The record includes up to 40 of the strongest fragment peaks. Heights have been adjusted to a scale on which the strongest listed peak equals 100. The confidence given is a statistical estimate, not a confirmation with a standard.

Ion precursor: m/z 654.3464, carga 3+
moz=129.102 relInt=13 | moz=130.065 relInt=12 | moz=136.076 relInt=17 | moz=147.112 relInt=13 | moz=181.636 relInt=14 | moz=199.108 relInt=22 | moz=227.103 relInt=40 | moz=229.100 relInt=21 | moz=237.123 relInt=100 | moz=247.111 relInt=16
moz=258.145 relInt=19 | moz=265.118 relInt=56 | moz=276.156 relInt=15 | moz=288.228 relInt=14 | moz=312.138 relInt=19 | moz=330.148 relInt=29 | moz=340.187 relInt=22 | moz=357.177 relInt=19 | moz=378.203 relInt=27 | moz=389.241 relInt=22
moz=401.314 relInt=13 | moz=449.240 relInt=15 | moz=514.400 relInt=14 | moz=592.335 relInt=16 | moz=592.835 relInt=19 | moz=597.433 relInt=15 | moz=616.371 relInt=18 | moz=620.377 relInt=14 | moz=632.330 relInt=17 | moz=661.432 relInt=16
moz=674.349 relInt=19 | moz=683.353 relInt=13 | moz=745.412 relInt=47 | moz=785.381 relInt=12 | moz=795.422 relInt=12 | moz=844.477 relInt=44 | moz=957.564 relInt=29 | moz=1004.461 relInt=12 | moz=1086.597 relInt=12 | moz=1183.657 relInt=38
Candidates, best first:
#1 TYIAPMTPELVEQVIEK - 99%
Molecular formula: C89H145N19O28S | Calculated monoisotopic mass: 1960.0227 Da | Error: -2.7 ppm | Matched intensity: 78% | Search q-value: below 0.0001 | Observed mass: 1960.017 Da
Assigned peaks: 237.123 [a(2)]; 265.118 [b(2)]; 745.412 [y(6)]; 844.477 [y(7)]; 227.103 [int(PE)]; 1183.657 [y(10)]; 330.148 [int(PMT)]; 957.564 [y(8)]; 378.203 [b(3)]; 199.108 [int(TP)]; 340.187 [int(PEL)]; 389.241 [y(3)]; 229.100 [int(PM)]; 592.835 [y(10)^2+i]; 357.177 [int(VEQ)]; 312.138 [int(PMT-H2O)]; 258.145 [y(2)-H2O]; 616.371 [y(5)]; 136.076 [imm. Y]; 592.335 [y(10)^2]; 247.111 [b(2)-H2O]; 276.156 [y(2)]; 449.240 [b(4)]; 129.102 [y(1)-H2O]; 147.112 [y(1)]; 1086.597 [y(9)]

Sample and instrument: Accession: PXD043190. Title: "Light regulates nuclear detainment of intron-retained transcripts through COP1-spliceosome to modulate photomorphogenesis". organism=Arabidopsis thaliana. Sample details: genotype: DCS2 overexpression (YFP tag); treatment: immunoprecipitation bait DCS2 (YFP tag). The peptides come from proteins digested with trypsin. Run on Orbitrap Fusion, fragmented with HCD.